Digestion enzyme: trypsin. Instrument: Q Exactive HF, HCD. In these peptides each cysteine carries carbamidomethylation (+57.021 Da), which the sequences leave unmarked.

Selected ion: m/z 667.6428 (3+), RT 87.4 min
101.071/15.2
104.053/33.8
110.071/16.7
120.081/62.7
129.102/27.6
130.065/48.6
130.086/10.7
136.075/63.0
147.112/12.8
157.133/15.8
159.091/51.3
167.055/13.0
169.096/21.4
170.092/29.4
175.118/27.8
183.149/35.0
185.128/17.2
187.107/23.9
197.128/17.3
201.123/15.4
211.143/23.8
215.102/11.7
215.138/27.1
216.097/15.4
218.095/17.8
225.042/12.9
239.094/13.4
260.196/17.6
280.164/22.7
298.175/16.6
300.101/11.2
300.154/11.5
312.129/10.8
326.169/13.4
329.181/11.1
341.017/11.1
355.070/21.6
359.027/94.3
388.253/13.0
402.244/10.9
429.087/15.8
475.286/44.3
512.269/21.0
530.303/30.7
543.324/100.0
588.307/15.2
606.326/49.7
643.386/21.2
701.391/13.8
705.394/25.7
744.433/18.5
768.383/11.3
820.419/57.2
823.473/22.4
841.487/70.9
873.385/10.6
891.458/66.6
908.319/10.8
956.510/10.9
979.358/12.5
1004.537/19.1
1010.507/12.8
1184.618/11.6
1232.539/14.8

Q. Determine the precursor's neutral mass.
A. 1999.907 Da, i.e. (m/z − 1.00728) × 3.

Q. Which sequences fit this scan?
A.
1) EGMYDGSWALADVMSQLK 99%

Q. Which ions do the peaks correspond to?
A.
- y8, 891.458
- imm. Y, 136.075
- y7, 820.419
- imm. W, 159.091
- y5, 606.326
- y4, 475.286
- imm. M, 104.053
- y1-18, 129.102
- y6, 705.394
- y9, 1004.537
- y2, 260.196
- imm. Q, 101.071
- y3, 388.253
- y1, 147.112
- b9-18, 979.358
- internal LAD, 300.154
- b3-18, 300.101
- internal SQL, 329.181
- b8-18, 908.319
- y1-17, 130.086
Probable second peptide in the scan: EITINQSLLAPLSVDIDPTIQQVR, 4+, precursor 666.62. Ions: y1 175.118, y3 402.244, y4 530.303, y5 643.386, y6 744.433, y7 841.487, y8 956.510, y10 1184.618